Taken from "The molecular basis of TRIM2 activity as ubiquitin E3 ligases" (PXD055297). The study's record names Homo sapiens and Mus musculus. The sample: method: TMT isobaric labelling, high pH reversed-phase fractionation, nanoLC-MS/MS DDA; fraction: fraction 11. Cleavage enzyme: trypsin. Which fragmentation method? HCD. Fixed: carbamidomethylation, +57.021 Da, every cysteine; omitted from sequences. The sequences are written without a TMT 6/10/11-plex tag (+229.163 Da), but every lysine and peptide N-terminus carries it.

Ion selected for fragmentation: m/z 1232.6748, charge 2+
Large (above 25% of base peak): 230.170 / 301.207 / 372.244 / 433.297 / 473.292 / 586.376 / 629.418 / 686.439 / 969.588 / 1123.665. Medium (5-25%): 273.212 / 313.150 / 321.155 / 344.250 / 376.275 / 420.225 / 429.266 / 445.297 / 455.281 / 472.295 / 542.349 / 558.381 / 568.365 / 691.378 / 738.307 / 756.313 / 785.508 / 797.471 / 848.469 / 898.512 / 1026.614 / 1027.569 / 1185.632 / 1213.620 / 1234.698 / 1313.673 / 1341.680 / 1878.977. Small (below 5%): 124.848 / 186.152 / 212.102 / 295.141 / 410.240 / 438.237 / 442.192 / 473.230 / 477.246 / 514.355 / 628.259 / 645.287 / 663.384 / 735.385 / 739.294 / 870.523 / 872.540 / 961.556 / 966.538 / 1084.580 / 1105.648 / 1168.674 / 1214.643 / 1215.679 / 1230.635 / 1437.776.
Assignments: 376.275 (y1); 433.297 (y2); 629.418 (y4); 686.439 (y5); 785.508 (y6); 872.540 (y7); 969.588 (y8); 1026.614 (y9); 1123.665 (y10); 1437.776 (y13); 1878.977 (y17); 301.207 (b1); 372.244 (b2); 473.292 (b3); 586.376 (b4); 797.471 (b6); 898.512 (b7); 1027.569 (b8); 1084.580 (b9); 1213.620 (b10); 1341.680 (b11); 514.355 (y3-H2O); 1105.648 (y10-H2O); 1234.698 (y11-NH3); 455.281 (b3-H2O); 568.365 (b4-H2O); 273.212 (a1); 344.250 (a2); 445.297 (a3); 558.381 (a4); 870.523 (a7); 1185.632 (a10); 212.102 (int PN); 295.141 (int PNT-H2O); 313.150 (int PNT); 438.237 (int PGPSV); 442.192 (int PNTE); 628.259 (int PNTEGE); 230.170 (whole tag)
Candidate: AATLPNTEGEQPGPSVGPVGK, 0.99
Modified residues: only the fixed ones
Monoisotopic mass: 2463.3375 Da
Share of listed intensity explained: 86%
Cleavages seen: 18 of 20
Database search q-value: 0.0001
Protein: Nitric oxide synthase-interacting protein (Nosip, Q9D6T0)
Residues: 133-153
Organism: Mus musculus
Order not fixed by the main ion series: P5-N6, P18-V19